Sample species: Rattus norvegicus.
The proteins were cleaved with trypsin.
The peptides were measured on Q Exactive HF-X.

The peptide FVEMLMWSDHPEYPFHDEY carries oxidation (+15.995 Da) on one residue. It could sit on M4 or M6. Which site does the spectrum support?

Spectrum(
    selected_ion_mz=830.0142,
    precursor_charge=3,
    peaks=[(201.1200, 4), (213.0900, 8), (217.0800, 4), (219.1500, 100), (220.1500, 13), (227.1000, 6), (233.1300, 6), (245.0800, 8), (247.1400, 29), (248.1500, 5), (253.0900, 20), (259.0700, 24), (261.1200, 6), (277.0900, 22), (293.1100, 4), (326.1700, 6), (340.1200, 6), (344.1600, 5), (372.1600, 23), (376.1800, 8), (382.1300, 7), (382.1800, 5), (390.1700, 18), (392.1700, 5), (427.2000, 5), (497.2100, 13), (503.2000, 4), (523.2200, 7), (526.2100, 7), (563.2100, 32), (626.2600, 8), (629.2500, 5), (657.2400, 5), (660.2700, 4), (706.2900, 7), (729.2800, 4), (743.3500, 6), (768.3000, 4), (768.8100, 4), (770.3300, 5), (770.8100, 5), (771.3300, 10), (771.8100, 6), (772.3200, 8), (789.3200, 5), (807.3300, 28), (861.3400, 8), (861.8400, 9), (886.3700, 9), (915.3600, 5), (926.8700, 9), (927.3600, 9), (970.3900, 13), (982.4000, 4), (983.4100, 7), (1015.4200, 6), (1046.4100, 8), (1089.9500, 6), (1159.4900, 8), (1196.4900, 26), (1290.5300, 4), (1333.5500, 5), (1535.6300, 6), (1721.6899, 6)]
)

Judged by b4 at 523.2200, y14++ at 926.8700 and y15++ at 983.4100, the fit is to M4 and not to M6. The modified residue is M4: FVEM[Oxidation]LMWSDHPEYPFHDEY.

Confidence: 99%
Peak labels: a2 = 219.1500 | y4 = 563.2100 | b2 = 247.1400 | y6 = 807.3300 | y9 = 1196.4900 | EM[Oxidation]L-H2O internal = 372.1600 | EM[Oxidation]L internal = 390.1700 | y7 = 970.3900 | y13++ 13C = 861.8400 | y14++ = 926.8700 | PFHDE internal = 626.2600 | b3 = 376.1800 | y13++ = 861.3400 | b4 = 523.2200 | y15++ = 983.4100 | y12 = 1535.6300 | y13 = 1721.6899 | M[Oxidation]LM internal = 392.1700 | y6-H2O = 789.3200 | y10 = 1333.5500 | y12++ = 768.3000 | y2-H2O = 293.1100